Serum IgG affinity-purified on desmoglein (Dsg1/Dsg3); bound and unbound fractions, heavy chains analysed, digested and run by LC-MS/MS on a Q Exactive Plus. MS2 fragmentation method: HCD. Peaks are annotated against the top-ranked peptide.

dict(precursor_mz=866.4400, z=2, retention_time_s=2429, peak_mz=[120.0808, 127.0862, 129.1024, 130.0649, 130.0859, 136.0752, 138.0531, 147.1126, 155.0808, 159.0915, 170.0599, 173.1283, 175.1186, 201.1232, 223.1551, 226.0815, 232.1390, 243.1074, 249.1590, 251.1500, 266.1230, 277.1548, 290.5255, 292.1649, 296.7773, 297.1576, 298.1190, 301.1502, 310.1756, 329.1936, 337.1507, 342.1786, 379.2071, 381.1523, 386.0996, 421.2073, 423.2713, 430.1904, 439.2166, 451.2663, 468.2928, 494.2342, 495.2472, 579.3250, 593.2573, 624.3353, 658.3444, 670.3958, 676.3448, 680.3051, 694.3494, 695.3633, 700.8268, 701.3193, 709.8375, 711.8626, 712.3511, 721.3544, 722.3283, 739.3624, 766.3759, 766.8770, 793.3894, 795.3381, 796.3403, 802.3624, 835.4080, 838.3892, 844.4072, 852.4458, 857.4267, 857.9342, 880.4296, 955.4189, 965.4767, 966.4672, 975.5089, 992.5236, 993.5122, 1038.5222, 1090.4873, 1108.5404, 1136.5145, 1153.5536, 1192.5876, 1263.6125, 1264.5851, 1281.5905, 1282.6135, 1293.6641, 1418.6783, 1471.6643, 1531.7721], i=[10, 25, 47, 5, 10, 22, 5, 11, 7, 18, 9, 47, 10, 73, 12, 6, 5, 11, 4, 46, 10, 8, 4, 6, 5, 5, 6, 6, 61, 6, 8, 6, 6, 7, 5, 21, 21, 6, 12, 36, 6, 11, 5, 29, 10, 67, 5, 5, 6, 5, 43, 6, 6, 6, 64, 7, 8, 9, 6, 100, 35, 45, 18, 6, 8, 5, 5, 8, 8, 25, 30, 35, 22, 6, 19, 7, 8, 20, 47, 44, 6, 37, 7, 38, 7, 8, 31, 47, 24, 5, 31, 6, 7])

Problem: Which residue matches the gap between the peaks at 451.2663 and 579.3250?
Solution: The spacing of 128.0587 matches glutamine (Q), whose residue mass is 128.0586.

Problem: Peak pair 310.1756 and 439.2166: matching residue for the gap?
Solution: The spacing comes out at 129.0410. That corresponds to glutamate (E), residue mass 129.0426.

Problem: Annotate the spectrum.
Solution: [(147.1126, "y1 +K"), (310.1756, "y2 +Y"), (439.2166, "y3 +E"), (624.3353, "y5 +GK"), (739.3624, "y6 +N[Deamidated]"), (852.4458, "y7 +L"), (1038.5222, "y8 +W"), (1153.5536, "y9 +D"), (1418.6783, "y11 +HQ"), (709.8375, "y11²⁺"), (766.3759, "y12²⁺ +L"), (201.1232, "b2 +TV"), (451.2663, "b4 +LH"), (579.3250, "b5 +Q"), (694.3494, "b6 +D"), (880.4296, "b7 +W"), (993.5122, "b8 +L"), (1108.5404, "b9 +N[Deamidated]"), (1293.6641, "b11 +GK"), (711.8626, "b12²⁺ +E"), (793.3894, "b13²⁺ +Y"), (129.1024, "y1-H2O"), (130.0859, "y1-NH3"), (292.1649, "y2-H2O"), (421.2073, "y3-H2O"), (721.3544, "y6-H2O"), (722.3283, "y6-NH3"), (835.4080, "y7-NH3"), (1136.5145, "y9-NH3"), (1263.6125, "y10-H2O"), (1264.5851, "y10-NH3"), (700.8268, "y11-H2O²⁺"), (701.3193, "y11-NH3²⁺"), (676.3448, "b6-H2O"), (975.5089, "b8-H2O"), (173.1283, "a2"), (423.2713, "a4"), (857.4267, "precursor-H2O²⁺"), (857.9342, "precursor-NH3²⁺"), (223.1551, "internal LH-CO"), (251.1500, "internal LH"), (266.1230, "internal HQ"), (301.1502, "internal N[Deamidated]GK"), (379.2071, "internal LHQ"), (381.1523, "internal HQD"), (430.1904, "internal N[Deamidated]GKE"), (494.2342, "internal LHQD"), (136.0752, "imm(Y)"), (159.0915, "imm(W)"), (766.8770, "y12²⁺ isotope")]

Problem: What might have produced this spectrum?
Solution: {"TVLHQDWLN[Deamidated]GKEYK": "99%"}